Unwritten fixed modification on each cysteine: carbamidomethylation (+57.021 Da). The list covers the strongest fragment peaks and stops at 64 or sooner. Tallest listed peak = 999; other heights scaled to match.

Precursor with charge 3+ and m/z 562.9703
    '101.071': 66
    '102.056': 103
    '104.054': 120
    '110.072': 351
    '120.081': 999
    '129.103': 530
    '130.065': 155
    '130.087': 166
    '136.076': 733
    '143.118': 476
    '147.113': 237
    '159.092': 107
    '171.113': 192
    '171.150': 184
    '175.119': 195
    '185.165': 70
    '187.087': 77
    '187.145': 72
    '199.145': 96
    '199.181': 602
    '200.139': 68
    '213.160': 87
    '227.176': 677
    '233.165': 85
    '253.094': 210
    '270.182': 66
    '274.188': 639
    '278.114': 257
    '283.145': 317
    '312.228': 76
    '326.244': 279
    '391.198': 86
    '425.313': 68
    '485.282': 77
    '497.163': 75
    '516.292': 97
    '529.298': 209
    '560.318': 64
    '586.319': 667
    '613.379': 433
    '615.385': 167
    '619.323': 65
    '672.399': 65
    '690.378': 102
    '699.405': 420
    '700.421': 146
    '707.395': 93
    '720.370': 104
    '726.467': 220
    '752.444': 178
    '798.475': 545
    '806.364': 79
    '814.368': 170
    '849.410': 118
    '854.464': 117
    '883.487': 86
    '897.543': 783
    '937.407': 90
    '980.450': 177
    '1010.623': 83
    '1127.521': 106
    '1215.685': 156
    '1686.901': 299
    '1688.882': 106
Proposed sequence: (fo)-WEKLDNFINRPVK
Certainty: 75%
Not ruled out: none found
Marked peaks: 102.056 immonium E; 120.081 immonium F; 129.103 y1-18; 130.087 y1-17; 147.113 y1; 159.092 immonium W; 187.087 a1; 613.379 y5; 672.399 y11^2; 726.467 y6; 814.368 b6; 1215.685 y10; 1686.901 parent

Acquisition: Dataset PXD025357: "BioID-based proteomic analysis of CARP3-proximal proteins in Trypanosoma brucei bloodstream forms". Source species: Trypanosoma brucei. BioID streptavidin enrichment; short SDS-PAGE single band, reduction, alkylation, in-gel trypsin digest; nanoLC C18 108 min gradient on Q Exactive, positive mode, top-12 data-dependent HCD. Conditions of this sample: material: cells; time: bloodstream form. The protease here was trypsin. The spectra were recorded on Q Exactive. Fragment m/z values are singly charged equivalents where a charge could be assigned, and as recorded otherwise.